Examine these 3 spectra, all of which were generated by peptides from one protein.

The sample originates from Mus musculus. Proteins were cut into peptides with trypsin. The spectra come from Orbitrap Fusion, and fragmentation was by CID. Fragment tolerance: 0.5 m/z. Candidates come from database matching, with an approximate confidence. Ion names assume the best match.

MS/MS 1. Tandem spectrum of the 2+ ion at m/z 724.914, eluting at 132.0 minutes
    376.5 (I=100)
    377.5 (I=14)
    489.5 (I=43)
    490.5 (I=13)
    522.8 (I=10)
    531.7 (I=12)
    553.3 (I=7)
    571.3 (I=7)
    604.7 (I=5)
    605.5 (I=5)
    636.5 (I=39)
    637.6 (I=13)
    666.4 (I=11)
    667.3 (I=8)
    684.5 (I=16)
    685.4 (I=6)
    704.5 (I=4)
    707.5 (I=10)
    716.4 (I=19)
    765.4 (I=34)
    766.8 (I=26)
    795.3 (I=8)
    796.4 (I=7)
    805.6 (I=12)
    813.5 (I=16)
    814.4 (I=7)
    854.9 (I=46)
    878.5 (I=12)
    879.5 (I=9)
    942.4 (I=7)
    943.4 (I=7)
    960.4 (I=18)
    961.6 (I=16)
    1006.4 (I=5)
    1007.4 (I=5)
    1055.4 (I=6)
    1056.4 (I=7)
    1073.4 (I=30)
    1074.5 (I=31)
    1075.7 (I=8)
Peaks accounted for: [(376.5, "y1"), (489.5, "y2"), (636.5, "y3"), (765.4, "y4"), (878.5, "y5"), (571.3, "b5"), (684.5, "b6"), (813.5, "b7"), (960.4, "b8"), (1073.4, "b9"), (553.3, "b5-H2O"), (666.4, "b6-H2O"), (795.3, "b7-H2O"), (942.4, "b8-H2O"), (1056.4, "b9-NH3"), (377.5, "y1 isotope"), (490.5, "y2 isotope"), (637.6, "y3 isotope"), (685.4, "b6 isotope"), (814.4, "b7 isotope"), (879.5, "y5 isotope")]
Proposed sequence: ELAEQLEFIK(+229.16)
Certainty: 99%

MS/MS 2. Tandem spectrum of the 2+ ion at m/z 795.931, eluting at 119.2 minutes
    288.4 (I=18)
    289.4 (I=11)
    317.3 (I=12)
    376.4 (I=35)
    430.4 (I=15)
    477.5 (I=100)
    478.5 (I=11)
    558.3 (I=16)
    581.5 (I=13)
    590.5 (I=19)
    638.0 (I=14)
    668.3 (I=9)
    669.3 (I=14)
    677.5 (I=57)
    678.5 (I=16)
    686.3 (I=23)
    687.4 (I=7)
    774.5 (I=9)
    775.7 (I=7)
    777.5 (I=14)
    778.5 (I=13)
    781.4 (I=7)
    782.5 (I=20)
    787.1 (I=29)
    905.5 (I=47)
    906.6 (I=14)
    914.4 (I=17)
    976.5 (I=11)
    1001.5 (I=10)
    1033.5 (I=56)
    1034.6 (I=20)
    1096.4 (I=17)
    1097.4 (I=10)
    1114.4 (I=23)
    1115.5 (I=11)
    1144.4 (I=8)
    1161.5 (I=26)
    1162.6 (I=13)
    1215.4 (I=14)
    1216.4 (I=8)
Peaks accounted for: [(376.4, "y1"), (477.5, "y2"), (590.5, "y3"), (677.5, "y4"), (905.5, "y6"), (976.5, "y7"), (1033.5, "y8"), (1161.5, "y9"), (581.5, "y9^2+"), (638.0, "y10^2+"), (317.3, "b3"), (430.4, "b4"), (558.3, "b5"), (686.3, "b7"), (914.4, "b9"), (1001.5, "b10"), (1114.4, "b11"), (774.5, "y5-H2O"), (668.3, "b7-H2O"), (669.3, "b7-NH3"), (781.4, "b8-H2O"), (782.5, "b8-NH3"), (1096.4, "b11-H2O"), (787.1, "prec-H2O^2+"), (478.5, "y2 isotope"), (678.5, "y4 isotope"), (687.4, "b7 isotope"), (906.6, "y6 isotope"), (1034.6, "y8 isotope"), (1097.4, "b11-H2O isotope"), (1115.5, "b11 isotope"), (1162.6, "y9 isotope")]
Proposed sequence: NSDIQGALDSITK(+229.16)
Certainty: 99%

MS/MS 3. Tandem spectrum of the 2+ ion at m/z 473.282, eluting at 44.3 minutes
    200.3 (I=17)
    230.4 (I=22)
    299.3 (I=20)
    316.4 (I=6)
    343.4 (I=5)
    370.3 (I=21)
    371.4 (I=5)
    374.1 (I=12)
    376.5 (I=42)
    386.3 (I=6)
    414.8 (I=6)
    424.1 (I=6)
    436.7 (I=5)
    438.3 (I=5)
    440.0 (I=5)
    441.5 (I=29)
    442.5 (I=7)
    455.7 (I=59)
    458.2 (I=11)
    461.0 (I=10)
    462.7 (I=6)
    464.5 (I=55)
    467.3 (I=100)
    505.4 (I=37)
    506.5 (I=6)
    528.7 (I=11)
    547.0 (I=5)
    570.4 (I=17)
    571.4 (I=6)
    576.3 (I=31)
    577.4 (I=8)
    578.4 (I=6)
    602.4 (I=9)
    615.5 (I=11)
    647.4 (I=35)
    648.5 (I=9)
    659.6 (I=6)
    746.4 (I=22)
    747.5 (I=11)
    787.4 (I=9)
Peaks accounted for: [(376.5, "y1"), (505.4, "y2"), (576.3, "y3"), (647.4, "y4"), (746.4, "y5"), (374.1, "y5^2+"), (200.3, "b2"), (299.3, "b3"), (370.3, "b4"), (441.5, "b5"), (570.4, "b6"), (464.5, "prec-H2O^2+"), (371.4, "b4 isotope"), (442.5, "b5 isotope"), (506.5, "y2 isotope"), (571.4, "b6 isotope"), (577.4, "y3 isotope"), (648.5, "y4 isotope"), (747.5, "y5 isotope")]
Proposed sequence: AQVAAEK(+229.16)
Certainty: 98%

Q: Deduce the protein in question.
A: Laminin subunit beta-1 (Lamb1, P02469).